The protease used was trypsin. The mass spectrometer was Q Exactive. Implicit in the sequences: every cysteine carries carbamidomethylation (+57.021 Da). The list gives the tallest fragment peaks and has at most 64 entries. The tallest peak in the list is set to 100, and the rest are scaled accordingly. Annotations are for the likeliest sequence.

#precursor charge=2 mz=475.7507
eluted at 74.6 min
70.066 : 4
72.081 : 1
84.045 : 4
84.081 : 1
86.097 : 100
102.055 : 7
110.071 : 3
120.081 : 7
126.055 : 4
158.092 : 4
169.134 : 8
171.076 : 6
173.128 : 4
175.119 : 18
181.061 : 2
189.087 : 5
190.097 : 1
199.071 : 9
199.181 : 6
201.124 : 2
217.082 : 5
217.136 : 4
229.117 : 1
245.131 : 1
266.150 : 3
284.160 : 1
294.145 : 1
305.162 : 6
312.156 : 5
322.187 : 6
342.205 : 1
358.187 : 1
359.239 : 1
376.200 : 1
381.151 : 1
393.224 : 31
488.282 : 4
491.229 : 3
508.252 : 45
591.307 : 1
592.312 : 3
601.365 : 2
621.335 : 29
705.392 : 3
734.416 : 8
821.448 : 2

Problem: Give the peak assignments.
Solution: 175.119 = y_1 +R; 322.187 = y_2 +F; 393.224 = y_3 +A; 508.252 = y_4 +D; 621.335 = y_5 +L; 734.416 = y_6 +L; 821.448 = y_7 +S; 217.082 = b_2 +ES; 158.092 = y_1-17; 305.162 = y_2-17; 376.200 = y_3-17; 491.229 = y_4-17; 199.071 = b_2-18; 312.156 = b_3-18; 102.055 = a_1; 189.087 = a_2; 173.128 = int. SL-28; 201.124 = int. SL; 229.117 = int. LD; 84.045 = imm(E-18); 86.097 = imm(L/I); 120.081 = imm(F)

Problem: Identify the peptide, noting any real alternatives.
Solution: {"ESLLDAFR": "very strong"}

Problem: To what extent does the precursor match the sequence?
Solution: The error is -0.1 ppm relative to the theoretical m/z of 475.7507.

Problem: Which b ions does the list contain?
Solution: b2.

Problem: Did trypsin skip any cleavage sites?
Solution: Zero.

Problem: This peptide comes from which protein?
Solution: EF-hand domain-containing protein (DPMN_095713, A0A9D4L7Y8), residues 84 to 91.